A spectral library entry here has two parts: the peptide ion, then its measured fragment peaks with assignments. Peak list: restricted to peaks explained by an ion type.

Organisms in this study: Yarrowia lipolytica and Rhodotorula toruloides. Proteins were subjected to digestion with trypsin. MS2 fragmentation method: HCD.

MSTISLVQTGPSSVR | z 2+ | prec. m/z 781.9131
173.128;0.113 (int. IS-CO), 201.123;0.122 (int. IS), 545.305;0.202 (y5+), 602.328;0.464 (y6+), 615.316;0.100 (b6-H2O+)
663.875;0.126 (y13-H2O++), 703.381;0.390 (y7+), 831.435;1.000 (y8+), 930.505;0.969 (y9+), 1043.591;0.424 (y10+)
1130.621;0.988 (y11+), 1243.711;0.192 (y12+)
ID confidence: firm

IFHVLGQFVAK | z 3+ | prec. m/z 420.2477
110.070;0.255 (imm(H)), 120.080;0.560 (imm(F)), 129.101;0.323 (y1-H2O+), 130.085;0.172 (y1-NH3+), 147.112;0.438 (y1+)
186.086;0.125 (int. GQ), 218.149;0.690 (y2+), 219.149;0.166 (int. FV-CO), 237.134;0.151 (int. HV), 247.143;0.124 (int. FV)
257.139;0.168 (int. FH-CO), 285.134;0.911 (int. FH), 317.217;0.357 (y3+), 384.203;0.558 (int. FHV), 398.218;1.000 (b3+)
464.286;0.625 (y4+), 469.293;0.136 (a4+), 497.286;0.564 (b4+), 499.793;0.255 (y9++), 564.814;0.174 (y10-NH3++)
573.327;0.504 (y10++), 575.317;0.163 (y5-NH3+), 610.371;0.163 (b5+), 632.339;0.322 (y6-NH3+), 649.365;0.667 (y6+)
667.391;0.188 (b6+), 745.424;0.199 (y7-NH3+), 762.451;0.467 (y7+), 795.448;0.245 (b7+), 844.490;0.204 (y8-NH3+)
861.519;0.540 (y8+)
ID confidence: firm

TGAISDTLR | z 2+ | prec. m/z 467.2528
131.081;0.116 (a2+), 157.133;0.103 (int. AI-CO), 158.092;0.016 (y1-NH3+), 159.076;0.437 (b2+), 175.119;0.070 (y1+)
185.128;0.025 (int. AI), 212.103;0.033 (b3-H2O+), 215.139;0.027 (int. TL), 230.114;0.455 (b3+), 315.203;0.075 (a4+)
343.199;0.032 (b4+), 352.701;0.037 (y6++), 379.215;0.013 (y7-H2O++), 389.251;0.125 (y3+), 458.251;0.033 (precursor-H2O++)
504.278;0.123 (y4+), 573.298;0.020 (y5-H2O+), 574.288;0.015 (y5-NH3+), 591.310;1.000 (y5+), 686.378;0.015 (y6-H2O+)
704.393;0.506 (y6+), 775.430;0.262 (y7+), 832.451;0.225 (y8+)
ID confidence: firm